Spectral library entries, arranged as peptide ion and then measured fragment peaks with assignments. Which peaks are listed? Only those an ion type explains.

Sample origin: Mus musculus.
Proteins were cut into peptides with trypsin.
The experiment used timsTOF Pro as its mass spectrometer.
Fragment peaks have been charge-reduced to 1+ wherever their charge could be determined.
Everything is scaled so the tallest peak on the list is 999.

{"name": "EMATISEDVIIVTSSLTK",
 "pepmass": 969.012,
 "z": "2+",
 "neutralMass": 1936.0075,
 "masses": [314.11,415.16,433.18,448.27,528.25,535.31,546.25,615.28,636.35,735.43,848.51,961.59,1060.65,1089.51,1304.72,1391.76,1504.85,1605.90,1937.02],
 "heights": [105,231,102,201,377,114,216,103,217,404,773,614,102,135,106,366,97,93,999],
 "ion": ["b3-H2O","b4-H2O","b4","y4","b5-H2O","y5","b5","b6-H2O","y6","y7","y8","y9","y10","b10","y12","y13","y14","y15","p"]}
Chance of being right: 0.99

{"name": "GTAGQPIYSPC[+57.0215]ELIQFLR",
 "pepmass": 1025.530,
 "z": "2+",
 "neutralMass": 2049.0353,
 "masses": [257.12,287.13,374.20,397.18,398.17,415.19,435.27,461.24,512.24,563.33,597.33,607.31,625.33,676.41,760.40,770.38,788.39,789.50,847.43,857.41,875.42,1175.62,1262.65,1425.72,1635.85,1745.90,1763.92,2050.04],
 "heights": [35,37,31,90,81,183,38,45,36,106,41,83,175,54,28,62,215,46,20,81,164,377,314,153,801,52,64,999],
 "ion": ["int AGQ","b4","int PIY","b5-H2O","b5-NH3","b5","y3","int PIYS","b6","y4","a7","b7-H2O","b7","y5","a8","b8-H2O","b8","y6","a9","b9-H2O","b9","y9","y10","y11","y13","y14-H2O","y14","p"]}
Chance of being right: 0.99

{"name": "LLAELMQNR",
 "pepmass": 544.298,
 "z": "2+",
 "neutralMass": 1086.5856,
 "masses": [289.16,298.21,417.22,427.25,522.33,548.26,661.34,790.39,844.41,861.42,974.52],
 "heights": [37,75,99,50,29,182,353,531,40,999,97],
 "ion": ["y2","b3","y3","b4","b5-H2O","y4","y5","y6","y7-NH3","y7","y8"]}
Chance of being right: 0.99